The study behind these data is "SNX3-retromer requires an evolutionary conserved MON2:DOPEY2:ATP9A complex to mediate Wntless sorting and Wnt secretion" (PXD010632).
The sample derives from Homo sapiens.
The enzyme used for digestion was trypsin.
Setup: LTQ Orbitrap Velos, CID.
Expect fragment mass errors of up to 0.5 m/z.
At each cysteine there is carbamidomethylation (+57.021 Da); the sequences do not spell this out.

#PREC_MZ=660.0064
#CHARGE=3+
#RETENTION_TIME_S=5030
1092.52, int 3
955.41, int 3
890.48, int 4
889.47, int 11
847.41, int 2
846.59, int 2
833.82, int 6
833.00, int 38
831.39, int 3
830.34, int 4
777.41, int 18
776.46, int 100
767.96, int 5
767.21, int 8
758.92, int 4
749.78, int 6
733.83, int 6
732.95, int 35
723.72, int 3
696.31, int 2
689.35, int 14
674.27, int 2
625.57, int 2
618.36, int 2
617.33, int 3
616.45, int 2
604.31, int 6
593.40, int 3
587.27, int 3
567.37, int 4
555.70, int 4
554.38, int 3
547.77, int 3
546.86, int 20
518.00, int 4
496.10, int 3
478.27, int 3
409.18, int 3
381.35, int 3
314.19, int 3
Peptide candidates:
1) EALLSSAVDHGSDEVK[+8.0142]FR[+10.0083] (prob. 99%)
Modifications: a heavy SILAC label on K16 and a heavy SILAC label on R18
Chemical formula: C72[13C]12H134N18[15N]6O30
Monoisotopic mass: 1976.9922 Da
Share of listed intensity explained: 68%
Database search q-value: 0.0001
From protein: T-complex protein 1 subunit beta (CCT2, P78371)
Location: 139-156
Order not fixed by the main ion series: E1-A2, A7-V8, G11-D13, V15-R18
Ion assignments: 567.37 y4 | 696.31 y5 | 955.41 y8 | 478.27 y8^2 | 1092.52 y9 | 546.86 y9^2 | 604.31 y10^2 | 689.35 y12^2 | 732.95 y13^2 | 776.46 y14^2 | 833.00 y15^2 | 889.47 y16^2 | 409.18 b4-H2O